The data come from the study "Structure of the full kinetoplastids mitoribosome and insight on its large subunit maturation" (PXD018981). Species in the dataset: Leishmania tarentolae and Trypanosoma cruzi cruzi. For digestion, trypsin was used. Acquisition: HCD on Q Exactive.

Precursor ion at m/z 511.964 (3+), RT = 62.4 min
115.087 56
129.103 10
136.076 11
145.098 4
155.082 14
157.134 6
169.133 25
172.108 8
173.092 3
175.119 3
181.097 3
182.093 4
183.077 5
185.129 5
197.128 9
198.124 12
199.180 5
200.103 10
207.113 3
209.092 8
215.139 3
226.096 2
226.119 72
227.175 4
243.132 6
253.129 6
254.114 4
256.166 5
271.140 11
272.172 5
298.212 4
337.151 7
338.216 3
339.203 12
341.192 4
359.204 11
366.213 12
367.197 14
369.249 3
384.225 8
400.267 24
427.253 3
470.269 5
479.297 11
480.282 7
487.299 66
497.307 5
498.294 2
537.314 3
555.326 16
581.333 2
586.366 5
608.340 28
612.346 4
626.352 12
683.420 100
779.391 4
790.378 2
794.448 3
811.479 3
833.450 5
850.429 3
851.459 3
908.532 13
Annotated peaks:
ion	m/z
y6	683.42
internal-PQ	226.12
y4	487.30
b6-H2O	608.34
internal-PV-CO	169.13
b4-NH3	367.20
y8	908.53
internal-PQ-CO	198.12
b6	626.35
b4-H2O	366.21
b5-H2O	479.30
b3	271.14
y1-H2O	129.10
b2	200.10
internal-PV	197.13
b4	384.23
a2	172.11
b5-NH3	480.28
b3-H2O	253.13
internal-LE	243.13
internal-AL-CO	157.13
internal-AL	185.13
y5	586.37
internal-LL-CO	199.18
internal-AAL	256.17
b5	497.31
y4-NH3	470.27
b2-NH3	183.08
b8-H2O	833.45
b3-NH3	254.11
internal-PSR	341.19
internal-LL	227.18
b2-H2O	182.09
internal-ALL	298.21
internal-PVPSR	537.31
internal-AALL	369.25
b8	851.46
y7	811.48
internal-LE-CO	215.14
internal-ALLE	427.25
y7-NH3	794.45
Ranked matches:
  QAALLEPQPVPSRK: near certain, 99%
Elemental formula: C68H116N20O20
Calculated monoisotopic mass: 1532.8675 Da
Bonds covered: 9 of 13
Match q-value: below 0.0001
From protein: Uncharacterized protein (LtaPh_2214500, A0A640KHV4)
Observed mass: 1532.870 Da
Residues whose order the peaks leave open: Q1-A2, P11-K14